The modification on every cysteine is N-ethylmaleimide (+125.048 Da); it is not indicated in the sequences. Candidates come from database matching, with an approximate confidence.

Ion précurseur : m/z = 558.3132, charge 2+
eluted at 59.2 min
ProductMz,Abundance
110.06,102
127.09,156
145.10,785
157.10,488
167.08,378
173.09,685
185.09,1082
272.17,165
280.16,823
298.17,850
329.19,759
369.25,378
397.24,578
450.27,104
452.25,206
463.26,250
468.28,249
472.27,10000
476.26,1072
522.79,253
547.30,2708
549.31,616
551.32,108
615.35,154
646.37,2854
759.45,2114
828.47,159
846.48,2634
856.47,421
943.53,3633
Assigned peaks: 272.17 is y2 +PR, 329.19 is y3 +G, 476.26 is y4 +F, 547.30 is y5 +A, 646.37 is y6 +V, 759.45 is y7 +L, 846.48 is y8 +S, 943.53 is y9 +P, 472.27 is y9(2+), 522.79 is y10(2+) +T, 173.09 is b2 +AT, 828.47 is y8-18, 463.26 is y9-18(2+), 452.25 is b5-18, 551.32 is b6-18, 145.10 is a2, 549.31 is p-18(2+), 157.10 is int. PS-28, 167.08 is int. PS-18, 185.09 is int. PS, 280.16 is int. PSL-18, 298.17 is int. PSL, 397.24 is int. PSLV, 468.28 is int. PSLVA, 615.35 is int. PSLVAF
Suggested sequence: ATPSLVAFGPR
Chance of being right: 99%
Next best: nothing close
Modifications: none; Chemical formula: C51H82N14O14; Calculated mass: 1114.6135 Da; Error: -1.5 ppm; Bonds covered: 9 of 10; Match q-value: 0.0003; Order not shown by the fragments: P10-R11

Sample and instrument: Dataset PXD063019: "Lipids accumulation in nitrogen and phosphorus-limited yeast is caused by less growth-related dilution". Species listed for the study: Yarrowia lipolytica and Rhodotorula toruloides. Conditions of this sample: strain: IFO0880; material: cells; method: label-free data-dependent acquisition, Orbitrap Fusion Lumos. Protease for the digest: trypsin. Fragmented by HCD.